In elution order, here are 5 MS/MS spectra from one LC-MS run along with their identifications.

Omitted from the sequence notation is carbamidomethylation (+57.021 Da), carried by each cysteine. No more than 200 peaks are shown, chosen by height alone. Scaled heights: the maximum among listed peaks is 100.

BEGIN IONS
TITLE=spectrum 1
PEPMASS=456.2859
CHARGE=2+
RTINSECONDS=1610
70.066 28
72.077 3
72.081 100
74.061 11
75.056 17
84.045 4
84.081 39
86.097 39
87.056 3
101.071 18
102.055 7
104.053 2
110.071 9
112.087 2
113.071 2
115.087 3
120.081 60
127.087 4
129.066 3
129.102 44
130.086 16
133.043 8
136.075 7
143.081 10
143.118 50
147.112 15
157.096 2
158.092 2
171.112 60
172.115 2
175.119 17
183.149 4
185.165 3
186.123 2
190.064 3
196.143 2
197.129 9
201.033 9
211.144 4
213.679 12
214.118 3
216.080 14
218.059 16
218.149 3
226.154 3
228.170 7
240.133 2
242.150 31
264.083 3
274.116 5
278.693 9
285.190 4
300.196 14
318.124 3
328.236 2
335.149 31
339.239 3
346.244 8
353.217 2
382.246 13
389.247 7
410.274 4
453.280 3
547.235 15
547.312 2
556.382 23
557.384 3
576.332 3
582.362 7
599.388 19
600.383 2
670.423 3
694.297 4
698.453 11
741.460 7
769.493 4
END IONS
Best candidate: VAAAPLK[+43.0058]AK
Probability: 85%
Next best: none close
Fragment annotation: 70.066 [imm(P)]; 72.081 [imm(V)]; 84.081 [imm(K-NH3)]; 86.097 [imm(L/I)]; 115.087 [internal-AA-CO]; 129.102 [y1-H2O]; 130.086 [y1-NH3]; 143.081 [internal-AA]; 143.118 [a2]; 147.112 [y1]; 171.112 [b2]; 172.115 [b2 iso1]; 183.149 [internal-PL-CO]; 211.144 [internal-PL]; 214.118 [internal-AAA]; 218.149 [y2]; 240.133 [internal-AAP]; 242.150 [b3]; 285.190 [internal-LK[+43.0058]]; 300.196 [y5++]; 353.217 [internal-AAPL]; 382.246 [internal-PLK[+43.0058]]; 389.247 [y3]; 453.280 [internal-APLK[+43.0058]]; 582.362 [y5-NH3]; 599.388 [y5]; 670.423 [y6]; 741.460 [y7]

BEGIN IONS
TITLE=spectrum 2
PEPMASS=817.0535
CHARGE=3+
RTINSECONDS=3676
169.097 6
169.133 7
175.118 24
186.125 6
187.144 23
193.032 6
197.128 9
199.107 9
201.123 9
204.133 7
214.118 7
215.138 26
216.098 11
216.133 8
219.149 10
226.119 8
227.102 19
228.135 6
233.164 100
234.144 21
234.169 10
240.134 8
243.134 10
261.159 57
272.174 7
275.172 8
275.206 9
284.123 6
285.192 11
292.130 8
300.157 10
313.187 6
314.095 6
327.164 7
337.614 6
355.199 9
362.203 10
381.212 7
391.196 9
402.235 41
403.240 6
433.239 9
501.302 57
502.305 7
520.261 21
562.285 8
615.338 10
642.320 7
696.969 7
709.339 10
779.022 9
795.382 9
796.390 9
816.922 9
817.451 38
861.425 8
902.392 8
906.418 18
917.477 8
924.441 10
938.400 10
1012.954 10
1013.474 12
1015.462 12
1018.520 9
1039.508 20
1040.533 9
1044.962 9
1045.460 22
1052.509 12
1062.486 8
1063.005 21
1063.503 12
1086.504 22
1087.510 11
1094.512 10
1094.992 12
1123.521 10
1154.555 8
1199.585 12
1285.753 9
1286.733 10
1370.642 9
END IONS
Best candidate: LFVGGVKDDM[+15.9949]SEDMIREEFSK via the M+1 peak
Probability: 90%
Next best: none close
Fragment annotation: 214.118 [internal-VGG]; 216.133 [y2-H2O]; 233.164 [a2]; 234.144 [y2]; 234.169 [a2 iso1]; 261.159 [b2]; 285.192 [internal-GVK]; 313.187 [internal-VGGV]; 381.212 [y3]; 520.261 [y8++]; 779.022 [y20+++]; 795.382 [y6]; 796.390 [y6 iso1]; 938.400 [y15++]; 1039.508 [y8]; 1044.962 [y18++]; 1045.460 [y18++ iso1]; 1094.512 [y19++]; 1154.555 [y9]; 1370.642 [y11]

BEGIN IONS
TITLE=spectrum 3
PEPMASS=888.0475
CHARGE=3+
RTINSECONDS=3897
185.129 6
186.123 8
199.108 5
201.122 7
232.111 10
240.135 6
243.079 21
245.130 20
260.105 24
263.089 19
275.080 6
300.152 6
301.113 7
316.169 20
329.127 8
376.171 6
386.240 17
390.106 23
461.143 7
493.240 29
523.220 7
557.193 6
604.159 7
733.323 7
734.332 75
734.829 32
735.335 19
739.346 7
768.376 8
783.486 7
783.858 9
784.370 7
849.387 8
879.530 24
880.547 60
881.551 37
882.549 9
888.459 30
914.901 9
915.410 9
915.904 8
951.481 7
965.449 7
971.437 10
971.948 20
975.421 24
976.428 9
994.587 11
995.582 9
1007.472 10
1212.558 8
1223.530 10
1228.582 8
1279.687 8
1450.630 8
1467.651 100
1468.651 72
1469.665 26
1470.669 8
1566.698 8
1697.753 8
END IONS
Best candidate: VCCNDALMMVPFSERDQDSCVK via the M+1 peak
Probability: 90%
Next best: none close
Fragment annotation: 185.129 [internal-AL]; 232.111 [a2]; 245.130 [internal-LM]; 260.105 [b2]; 263.089 [internal-MM]; 275.080 [internal-CN]; 300.152 [internal-DAL]; 301.113 [internal-NDA]; 316.169 [internal-ALM]; 376.171 [internal-LMM]; 390.106 [internal-CND]; 461.143 [internal-CNDA]; 493.240 [y4]; 734.332 [y12++]; 734.829 [y12++ iso1]; 735.335 [y12++ iso2]; 783.858 [y13++]; 849.387 [y14++]; 914.901 [y15++]; 915.410 [y15++ iso1]; 915.904 [y15++ iso2]; 971.437 [y16++]; 1007.472 [y8]; 1223.530 [y10]; 1450.630 [y12-NH3]; 1467.651 [y12]; 1468.651 [y12 iso1]; 1469.665 [y12 iso2]; 1470.669 [y12 iso3]; 1566.698 [y13]; 1697.753 [y14]

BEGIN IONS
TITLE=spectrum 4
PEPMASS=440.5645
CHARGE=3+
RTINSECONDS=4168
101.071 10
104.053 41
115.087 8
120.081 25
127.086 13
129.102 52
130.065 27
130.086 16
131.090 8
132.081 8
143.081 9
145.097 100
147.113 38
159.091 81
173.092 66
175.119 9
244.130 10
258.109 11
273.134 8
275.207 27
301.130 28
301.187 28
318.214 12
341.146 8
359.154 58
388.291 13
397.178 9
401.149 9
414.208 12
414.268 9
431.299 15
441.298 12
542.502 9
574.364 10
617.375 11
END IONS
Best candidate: TAADMVNWLK[+43.0058]K
Probability: 90%
Next best: none close
Fragment annotation: 104.053 [imm(M)]; 115.087 [internal-AA-CO]; 129.102 [y1-H2O]; 130.086 [y1-NH3]; 143.081 [internal-AA]; 145.097 [a2]; 147.113 [y1]; 159.091 [imm(W)]; 173.092 [b2]; 244.130 [b3]; 258.109 [internal-AAD]; 273.134 [internal-NW-CO]; 301.130 [internal-NW]; 301.187 [y2-NH3]; 318.214 [y2]; 341.146 [b4-H2O]; 359.154 [b4]; 414.268 [y3-NH3]; 431.299 [y3]; 617.375 [y4]

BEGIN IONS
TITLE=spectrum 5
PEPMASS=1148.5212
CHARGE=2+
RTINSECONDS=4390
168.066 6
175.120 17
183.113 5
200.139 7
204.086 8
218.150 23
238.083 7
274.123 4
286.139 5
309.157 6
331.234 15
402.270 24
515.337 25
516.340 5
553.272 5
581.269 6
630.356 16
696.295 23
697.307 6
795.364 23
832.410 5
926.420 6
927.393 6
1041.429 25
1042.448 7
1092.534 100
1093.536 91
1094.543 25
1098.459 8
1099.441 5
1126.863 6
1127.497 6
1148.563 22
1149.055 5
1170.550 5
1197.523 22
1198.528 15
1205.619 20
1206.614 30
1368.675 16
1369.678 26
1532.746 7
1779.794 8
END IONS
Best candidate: LCAGNSCYYLPYSDDLGAVR via the M+2 peak
Probability: 90%
Next best: none close
Fragment annotation: 175.120 [y1]; 274.123 [b2]; 286.139 [internal-DLG]; 515.337 [y5]; 516.340 [y5 iso1]; 630.356 [y6]; 832.410 [y8]; 1092.534 [y10]; 1093.536 [y10 iso1]; 1094.543 [y10 iso2]; 1205.619 [y11]; 1206.614 [y11 iso1]; 1368.675 [y12]; 1369.678 [y12 iso1]

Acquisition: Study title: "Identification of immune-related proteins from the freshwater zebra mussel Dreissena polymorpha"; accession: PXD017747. Sample source (organism): Dreissena polymorpha. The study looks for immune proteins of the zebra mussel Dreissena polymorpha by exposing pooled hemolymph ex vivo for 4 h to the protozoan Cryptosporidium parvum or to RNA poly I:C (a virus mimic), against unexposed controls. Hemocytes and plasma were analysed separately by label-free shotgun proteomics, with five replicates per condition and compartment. Peptides were produced with trypsin as the protease. Tandem mass spectra were obtained on Q Exactive HF.